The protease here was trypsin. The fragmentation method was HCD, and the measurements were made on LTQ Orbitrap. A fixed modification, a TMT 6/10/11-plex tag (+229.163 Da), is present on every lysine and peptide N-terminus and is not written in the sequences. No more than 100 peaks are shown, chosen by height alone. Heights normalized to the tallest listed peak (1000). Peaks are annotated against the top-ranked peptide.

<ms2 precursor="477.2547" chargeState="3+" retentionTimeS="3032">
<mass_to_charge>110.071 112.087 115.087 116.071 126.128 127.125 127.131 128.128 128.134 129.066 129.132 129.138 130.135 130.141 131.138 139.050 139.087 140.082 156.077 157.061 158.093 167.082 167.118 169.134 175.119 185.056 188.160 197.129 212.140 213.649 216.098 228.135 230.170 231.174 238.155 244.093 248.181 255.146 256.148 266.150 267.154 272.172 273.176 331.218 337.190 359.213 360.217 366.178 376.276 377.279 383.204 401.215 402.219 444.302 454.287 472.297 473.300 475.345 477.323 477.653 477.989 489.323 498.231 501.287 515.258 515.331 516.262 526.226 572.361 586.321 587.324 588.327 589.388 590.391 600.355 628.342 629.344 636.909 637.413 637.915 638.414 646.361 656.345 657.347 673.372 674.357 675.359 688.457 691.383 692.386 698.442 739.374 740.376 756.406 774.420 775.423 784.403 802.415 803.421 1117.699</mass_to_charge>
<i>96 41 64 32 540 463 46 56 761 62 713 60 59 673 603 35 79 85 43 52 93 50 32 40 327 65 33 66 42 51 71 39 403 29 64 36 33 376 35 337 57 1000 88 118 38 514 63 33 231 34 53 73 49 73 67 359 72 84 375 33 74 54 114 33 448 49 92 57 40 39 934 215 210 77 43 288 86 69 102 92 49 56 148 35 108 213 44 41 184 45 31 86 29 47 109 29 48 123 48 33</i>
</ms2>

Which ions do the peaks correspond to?
y1 175.119 | y2 272.172 | y3 401.215 | y4 515.258 | y5 628.342 | y6 756.406 | b1 359.213 | b2 472.297 | b3 587.324 | b4 674.357 | b5 802.415 | y1-NH3 158.093 | y2-NH3 255.146 | y3-H2O 383.204 | y4-NH3 498.231 | y6-NH3 739.374 | b2-H2O 454.287 | b4-H2O 656.345 | b5-H2O 784.403 | a1 331.218 | a2 444.302 | a4 646.361 | a5 774.420 | int SQ 216.098 | int LN 228.135 | int NE 244.093 | imm. R-NH3 112.087 | whole tag 230.170 | reporter 126.128 | reporter 127.125 | reporter 127.131 | reporter 128.128 | reporter 128.134 | reporter 129.132 | reporter 129.138 | reporter 130.135 | reporter 130.141 | reporter 131.138 | whole tag isotope 231.174 | y2-NH3 isotope 256.148 | y2 isotope 273.176 | b1 isotope 360.217 | b2 isotope 473.300 | y4 isotope 516.262 | b3 isotope 588.327 | y5 isotope 629.344 | b4-H2O isotope 657.347 | b4 isotope 675.359 | y6-NH3 isotope 740.376 | a5 isotope 775.423 | b5 isotope 803.421

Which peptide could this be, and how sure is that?
1. ELDSQLNEPR (confident, 99%)